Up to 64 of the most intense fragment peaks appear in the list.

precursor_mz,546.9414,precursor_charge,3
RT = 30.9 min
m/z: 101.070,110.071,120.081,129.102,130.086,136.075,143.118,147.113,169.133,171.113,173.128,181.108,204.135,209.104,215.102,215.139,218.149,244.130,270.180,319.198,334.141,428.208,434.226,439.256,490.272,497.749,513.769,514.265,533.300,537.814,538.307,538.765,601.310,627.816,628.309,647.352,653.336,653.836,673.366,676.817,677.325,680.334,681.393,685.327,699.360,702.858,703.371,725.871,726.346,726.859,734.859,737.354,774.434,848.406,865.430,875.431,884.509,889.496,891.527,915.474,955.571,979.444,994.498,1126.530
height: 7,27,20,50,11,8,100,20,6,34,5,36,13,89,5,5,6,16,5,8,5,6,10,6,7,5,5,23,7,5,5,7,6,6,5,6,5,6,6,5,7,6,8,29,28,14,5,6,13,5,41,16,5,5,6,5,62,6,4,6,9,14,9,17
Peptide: GLVDKFNQGM(ox)VDTAK (confident)
PTMs: oxidation on M10 | Elemental formula: C70H115N19O24S | Monoisotopic mass: 1637.8083 Da | Matched intensity: 60% | Bonds covered: 12 of 14 | Protein: Protein disulfide isomerase CRELD2 (CRELD2, Q6UXH1) | Neutral mass: 1637.802 Da | Order not fixed by the main ion series: G1-L2, N7-Q8
Assigned peaks: 101.07 -> immonium Q; 120.08 -> immonium F; 129.10 -> y1-H2O+; 130.09 -> y1-NH3+; 143.12 -> a2+; 147.11 -> y1+; 171.11 -> b2+; 209.10 -> y4-NH3++; 215.10 -> internal VD; 218.15 -> y2+; 244.13 -> internal DK; 270.18 -> b3+; 319.20 -> y3+; 434.23 -> y4+; 533.30 -> y5+; 627.82 -> y11++; 676.82 -> y12-NH3++; 677.33 -> y12-NH3++ 13C; 680.33 -> y6+; 685.33 -> y12++; 702.86 -> y13-CH4SO++; 726.35 -> y13-NH3++; 734.86 -> y13++; 737.35 -> y7+; 979.44 -> y9+; 1126.53 -> y10+

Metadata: Organism of origin: Homo sapiens. Protease for the digest: trypsin. Frag. method: HCD.